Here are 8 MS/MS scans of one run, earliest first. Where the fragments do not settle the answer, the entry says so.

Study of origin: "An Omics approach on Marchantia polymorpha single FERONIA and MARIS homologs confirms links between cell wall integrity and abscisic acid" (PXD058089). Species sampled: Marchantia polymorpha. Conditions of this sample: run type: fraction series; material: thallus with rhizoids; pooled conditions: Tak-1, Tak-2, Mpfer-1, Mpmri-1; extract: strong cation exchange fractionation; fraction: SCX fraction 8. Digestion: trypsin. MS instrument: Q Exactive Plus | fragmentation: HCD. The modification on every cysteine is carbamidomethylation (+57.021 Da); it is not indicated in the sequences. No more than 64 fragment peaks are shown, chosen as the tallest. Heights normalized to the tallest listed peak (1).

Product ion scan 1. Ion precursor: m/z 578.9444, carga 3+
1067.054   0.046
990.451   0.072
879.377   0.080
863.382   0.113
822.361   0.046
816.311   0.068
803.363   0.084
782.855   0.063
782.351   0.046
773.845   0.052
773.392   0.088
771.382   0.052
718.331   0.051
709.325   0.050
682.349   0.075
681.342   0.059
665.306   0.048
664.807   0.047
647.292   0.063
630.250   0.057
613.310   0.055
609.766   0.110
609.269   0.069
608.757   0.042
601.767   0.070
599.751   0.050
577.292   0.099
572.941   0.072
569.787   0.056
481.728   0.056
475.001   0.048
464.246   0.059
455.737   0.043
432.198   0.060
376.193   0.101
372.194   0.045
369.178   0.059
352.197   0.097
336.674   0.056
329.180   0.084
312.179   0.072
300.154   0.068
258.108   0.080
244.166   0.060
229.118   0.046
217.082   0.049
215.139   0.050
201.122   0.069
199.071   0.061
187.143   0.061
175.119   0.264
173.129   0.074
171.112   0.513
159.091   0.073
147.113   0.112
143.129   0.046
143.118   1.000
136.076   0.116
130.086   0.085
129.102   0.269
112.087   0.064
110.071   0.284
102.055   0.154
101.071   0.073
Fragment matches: nothing assigned
Suggested sequence: unknown
Neutral mass: 1733.811 Da

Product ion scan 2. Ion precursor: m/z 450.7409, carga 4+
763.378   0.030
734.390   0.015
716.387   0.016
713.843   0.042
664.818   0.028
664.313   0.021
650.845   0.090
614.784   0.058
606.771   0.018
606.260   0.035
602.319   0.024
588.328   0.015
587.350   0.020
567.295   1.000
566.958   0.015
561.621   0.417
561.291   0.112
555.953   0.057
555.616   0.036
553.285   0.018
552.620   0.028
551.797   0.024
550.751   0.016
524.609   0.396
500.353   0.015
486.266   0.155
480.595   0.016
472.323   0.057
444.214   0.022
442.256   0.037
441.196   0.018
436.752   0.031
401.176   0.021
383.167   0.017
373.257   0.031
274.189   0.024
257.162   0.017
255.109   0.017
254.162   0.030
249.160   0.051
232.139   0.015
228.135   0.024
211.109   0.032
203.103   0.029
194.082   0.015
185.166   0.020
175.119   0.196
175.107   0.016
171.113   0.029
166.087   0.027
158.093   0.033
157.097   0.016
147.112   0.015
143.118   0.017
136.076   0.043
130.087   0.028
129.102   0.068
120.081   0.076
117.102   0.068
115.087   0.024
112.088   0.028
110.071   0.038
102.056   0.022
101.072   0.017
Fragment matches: 175.12: y1, 274.19: y2, 373.26: y3, 472.32: y4, 587.35: y5, 716.39: y6, 436.75: y7++, 551.80: y9++, 602.32: y10++, 650.85: y11++, 486.27: y12+++, 524.61: y13+++, 567.30: y14+++, 228.14: b2, 664.31: b11++, 713.84: b12++, 763.38: b13++, 158.09: y1-NH3, 257.16: y2-NH3, 211.11: b2-NH3, 175.11: int. TT-CO, 203.10: int. TT, 254.16: int. RP, 383.17: int. RED-H2O, 401.18: int. RED, 101.07: Imm-Q, 102.06: Imm-E, 112.09: Imm-R-NH3, 664.82: b11++ M+1
Suggested sequence: VQDRPTTEREDVVVR with an M+1 precursor [very strong, 99%]
Molecular formula: C74H127N25O27 | Source protein: Uncharacterized protein (AXG93_903s1110, A0A176VZB9) | Protein positions: 2177-2191 | Neutral mass: 1798.934 Da (M+1 peak)

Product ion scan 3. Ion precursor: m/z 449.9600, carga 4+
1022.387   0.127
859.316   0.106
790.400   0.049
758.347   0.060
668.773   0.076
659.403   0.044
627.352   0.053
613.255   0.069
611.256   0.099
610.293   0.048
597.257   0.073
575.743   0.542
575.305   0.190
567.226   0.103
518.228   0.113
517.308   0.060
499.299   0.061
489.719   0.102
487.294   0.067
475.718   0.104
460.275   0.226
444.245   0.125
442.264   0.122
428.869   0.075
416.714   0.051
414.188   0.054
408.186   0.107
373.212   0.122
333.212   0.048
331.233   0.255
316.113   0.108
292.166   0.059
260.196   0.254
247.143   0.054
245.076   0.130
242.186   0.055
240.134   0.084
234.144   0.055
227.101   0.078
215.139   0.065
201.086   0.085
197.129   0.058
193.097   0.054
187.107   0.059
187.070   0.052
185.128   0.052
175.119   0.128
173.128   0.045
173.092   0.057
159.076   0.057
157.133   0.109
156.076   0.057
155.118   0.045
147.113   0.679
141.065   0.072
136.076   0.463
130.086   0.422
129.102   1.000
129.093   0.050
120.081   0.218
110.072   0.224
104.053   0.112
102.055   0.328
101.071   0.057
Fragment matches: 147.11: y1, 260.20: y2, 331.23: y3, 460.28: y4, 575.31: y5, 292.17: b2, 758.35: b6, 408.19: b7++, 489.72: b8++, 518.23: b9++, 575.74: b10++, 611.26: b11++, 668.77: b12++, 129.10: y1-H2O, 130.09: y1-NH3, 242.19: y2-H2O, 442.26: y4-H2O, 567.23: b10-NH3++, 157.13: int. AI-CO, 159.08: int. DA-CO, 173.09: int. AE-CO, 185.13: int. AI, 187.07: int. DA, 201.09: int. AE, 245.08: int. DE, 316.11: int. ADE, 102.06: Imm-E, 110.07: Imm-H, 136.08: Imm-Y
Suggested sequence: KYAEEHGYGDADEAIK with an M+1 precursor [very strong, 99%]
Molecular formula: C78H114N20O29 | Source protein: ThiC-associated domain-containing protein (AXG93_1278s1140, A0A176WS42) | Protein positions: 589-604 | Neutral mass: 1795.811 Da (M+1 peak)

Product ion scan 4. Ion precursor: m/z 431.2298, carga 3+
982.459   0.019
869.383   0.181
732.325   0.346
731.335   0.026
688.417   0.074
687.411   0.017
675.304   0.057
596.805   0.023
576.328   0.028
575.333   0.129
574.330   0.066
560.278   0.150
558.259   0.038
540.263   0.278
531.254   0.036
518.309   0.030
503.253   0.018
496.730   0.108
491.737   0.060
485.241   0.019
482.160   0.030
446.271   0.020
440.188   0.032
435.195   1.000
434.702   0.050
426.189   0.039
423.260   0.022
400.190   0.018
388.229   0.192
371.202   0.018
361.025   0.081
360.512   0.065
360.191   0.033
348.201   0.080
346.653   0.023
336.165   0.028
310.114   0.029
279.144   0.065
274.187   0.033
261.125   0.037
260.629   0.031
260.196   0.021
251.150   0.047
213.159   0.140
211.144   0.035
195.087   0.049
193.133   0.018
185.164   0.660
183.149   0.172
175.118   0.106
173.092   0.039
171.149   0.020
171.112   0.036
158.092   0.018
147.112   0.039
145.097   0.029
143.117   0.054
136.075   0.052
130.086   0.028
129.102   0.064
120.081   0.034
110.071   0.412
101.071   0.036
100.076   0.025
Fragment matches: 175.12: y1, 274.19: y2, 388.23: y3, 503.25: y4, 560.28: y5, 675.30: y6, 732.33: y7, 869.38: y8, 435.20: y8++, 982.46: y9, 491.74: y9++, 540.26: y10++, 360.51: y10+++, 596.81: y11++, 213.16: b2, 158.09: y1-NH3, 371.20: y3-NH3, 485.24: y4-H2O, 426.19: y8-H2O++, 531.25: y10-H2O++, 185.16: a2, 183.15: int. LP-CO, 195.09: int. HG, 211.14: int. LP, 251.15: int. IH, 310.11: int. HGD, 348.20: int. PIH, 110.07: Imm-H
Suggested sequence: VLPIHGDGN(deam)NVR [very strong, 99%]
Molecular formula: C55H90N18O18 | Source protein: UDP-glucose 4,6-dehydratase (AXG93_4666s1170, A0A176W4M3) | Protein positions: 217-228 | Neutral mass: 1290.668 Da

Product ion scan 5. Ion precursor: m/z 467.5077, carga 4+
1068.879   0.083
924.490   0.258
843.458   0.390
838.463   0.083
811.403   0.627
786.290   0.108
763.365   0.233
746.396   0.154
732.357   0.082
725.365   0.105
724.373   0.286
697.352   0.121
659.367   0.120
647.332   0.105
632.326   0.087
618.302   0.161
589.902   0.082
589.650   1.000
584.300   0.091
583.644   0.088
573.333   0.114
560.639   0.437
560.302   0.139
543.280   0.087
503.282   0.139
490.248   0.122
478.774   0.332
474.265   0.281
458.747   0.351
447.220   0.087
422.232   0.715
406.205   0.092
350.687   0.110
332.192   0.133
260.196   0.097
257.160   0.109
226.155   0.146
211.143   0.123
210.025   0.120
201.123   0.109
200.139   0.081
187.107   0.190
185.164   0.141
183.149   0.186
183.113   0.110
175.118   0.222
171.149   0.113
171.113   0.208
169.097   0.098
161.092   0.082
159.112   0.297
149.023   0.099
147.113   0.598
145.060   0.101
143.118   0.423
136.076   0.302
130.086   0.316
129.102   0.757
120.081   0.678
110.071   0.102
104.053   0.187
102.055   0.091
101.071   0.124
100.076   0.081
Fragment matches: 147.11: y1, 260.20: y2, 503.28: y4, 618.30: y5, 746.40: y6, 843.46: y7, 422.23: y7++, 478.77: y8++, 560.64: y15+++, 589.65: y16+++, 187.11: b2, 129.10: y1-H2O, 130.09: y1-NH3, 169.10: b2-H2O, 159.11: a2, 697.35: int. PKDENL, 101.07: Imm-Q, 102.06: Imm-E
Suggested sequence: VSGAQRPVDLPKDENLK with an M+1 precursor [strong, 95%]
Molecular formula: C80H136N24O27 | Neutral mass: 1866.002 Da (M+1 peak)

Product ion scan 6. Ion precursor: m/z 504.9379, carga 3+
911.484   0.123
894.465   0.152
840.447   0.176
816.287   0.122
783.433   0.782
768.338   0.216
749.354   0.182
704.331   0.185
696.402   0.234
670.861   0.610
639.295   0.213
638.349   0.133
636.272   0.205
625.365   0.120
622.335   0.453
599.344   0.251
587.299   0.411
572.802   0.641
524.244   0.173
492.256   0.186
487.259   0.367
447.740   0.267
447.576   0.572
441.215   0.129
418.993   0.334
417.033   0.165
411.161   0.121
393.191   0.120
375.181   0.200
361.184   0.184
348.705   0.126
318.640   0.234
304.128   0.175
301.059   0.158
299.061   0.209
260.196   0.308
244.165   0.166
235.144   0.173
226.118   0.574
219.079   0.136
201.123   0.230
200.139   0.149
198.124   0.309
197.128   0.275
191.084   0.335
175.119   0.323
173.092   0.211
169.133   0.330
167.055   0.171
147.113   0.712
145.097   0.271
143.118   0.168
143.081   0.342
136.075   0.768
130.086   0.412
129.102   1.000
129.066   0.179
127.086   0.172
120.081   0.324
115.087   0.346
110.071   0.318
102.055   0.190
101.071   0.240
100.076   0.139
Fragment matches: 175.12: y1, 599.34: y5, 696.40: y6, 348.71: y6++, 783.43: y7, 840.45: y8, 219.08: b2, 638.35: y12-H2O++, 191.08: a2, 102.06: Imm-E
Suggested sequence: SMEPVKGSPPEVVR with an M+1 precursor [moderate, 65%]; none of these [very weak, 35%]
Neutral mass: 1511.792 Da (M+1 peak)

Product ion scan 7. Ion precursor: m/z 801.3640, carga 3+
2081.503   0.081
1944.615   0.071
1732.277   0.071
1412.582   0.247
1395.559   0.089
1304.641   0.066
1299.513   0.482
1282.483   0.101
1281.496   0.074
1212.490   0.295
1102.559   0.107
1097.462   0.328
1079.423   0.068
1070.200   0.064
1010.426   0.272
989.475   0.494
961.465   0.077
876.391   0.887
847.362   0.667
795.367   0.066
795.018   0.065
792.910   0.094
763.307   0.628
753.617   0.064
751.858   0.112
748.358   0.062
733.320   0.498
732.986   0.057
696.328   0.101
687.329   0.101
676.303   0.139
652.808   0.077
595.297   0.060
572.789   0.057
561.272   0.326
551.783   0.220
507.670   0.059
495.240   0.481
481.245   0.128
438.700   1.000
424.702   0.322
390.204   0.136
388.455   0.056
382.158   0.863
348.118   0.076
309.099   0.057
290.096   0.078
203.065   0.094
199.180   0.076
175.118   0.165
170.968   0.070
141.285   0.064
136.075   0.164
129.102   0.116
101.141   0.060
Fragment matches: 175.12: y1, 390.20: y3, 561.27: y5, 676.30: y6, 733.32: y7, 847.36: y8, 1010.43: y9, 1097.46: y10, 1212.49: y11, 1299.51: y12, 763.31: b8, 382.16: b8++, 876.39: b9, 438.70: b9++, 989.48: b10, 495.24: b10++, 1102.56: b11, 551.78: b11++, 595.30: b12++, 652.81: b13++, 696.33: b14++, 1281.50: y12-H2O, 1282.48: y12-NH3, 1395.56: y13-NH3, 687.33: b14-H2O++, 795.02: precursor-H2O+++, 203.07: int. SD, 290.10: int. SDS, 136.08: Imm-Y
Suggested sequence: HGHSATGDIILSDSYNGDGNSQR with an M+1 precursor [very strong, 99%]
Molecular formula: C97H149N33O39 | Source protein: GH16 domain-containing protein (Mp_3g20250, A0AAF6B2V4) | Protein positions: 239-261 | Neutral mass: 2401.070 Da (M+1 peak)

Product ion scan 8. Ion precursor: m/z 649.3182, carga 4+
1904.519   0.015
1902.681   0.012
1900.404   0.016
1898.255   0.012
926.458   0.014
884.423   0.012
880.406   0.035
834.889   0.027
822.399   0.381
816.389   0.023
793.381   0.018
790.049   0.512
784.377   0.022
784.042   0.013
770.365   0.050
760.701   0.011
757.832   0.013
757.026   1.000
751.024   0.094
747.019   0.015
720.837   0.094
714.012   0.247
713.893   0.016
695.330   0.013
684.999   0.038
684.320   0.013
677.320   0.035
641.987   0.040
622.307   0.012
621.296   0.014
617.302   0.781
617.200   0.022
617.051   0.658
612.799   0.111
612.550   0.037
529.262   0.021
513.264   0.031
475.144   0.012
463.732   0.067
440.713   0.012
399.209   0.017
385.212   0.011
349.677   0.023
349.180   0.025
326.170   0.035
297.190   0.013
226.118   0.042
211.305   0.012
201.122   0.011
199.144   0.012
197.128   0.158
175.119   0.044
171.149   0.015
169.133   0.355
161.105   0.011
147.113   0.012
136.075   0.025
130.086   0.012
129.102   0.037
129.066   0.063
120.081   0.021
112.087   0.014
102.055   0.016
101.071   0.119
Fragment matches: 175.12: y1, 349.18: y3, 880.41: y8, 440.71: y8++, 612.80: y11++, 677.32: y12++, 720.84: y13++, 770.37: y14++, 834.89: y15++, 884.42: y16++, 641.99: y17+++, 685.00: y18+++, 714.01: y19+++, 757.03: y20+++, 790.05: y21+++, 822.40: y22+++, 617.05: y22++++, 129.07: b2, 226.12: b3, 101.07: a2, 169.13: int. PV-CO, 197.13: int. PV, 326.17: int. PVE, 102.06: Imm-E, 112.09: Imm-R-NH3, 120.08: Imm-F, 617.30: y22++++ M+1
Suggested sequence: GAPVESERVEVSETSRPGFTESSR with an M+1 precursor [very strong, 99%]
Molecular formula: C107H173N33O42 | Source protein: Uncharacterized protein (AXG93_2584s1480, A0A176VGN8) | Protein positions: 496-519 | Neutral mass: 2593.244 Da (M+1 peak)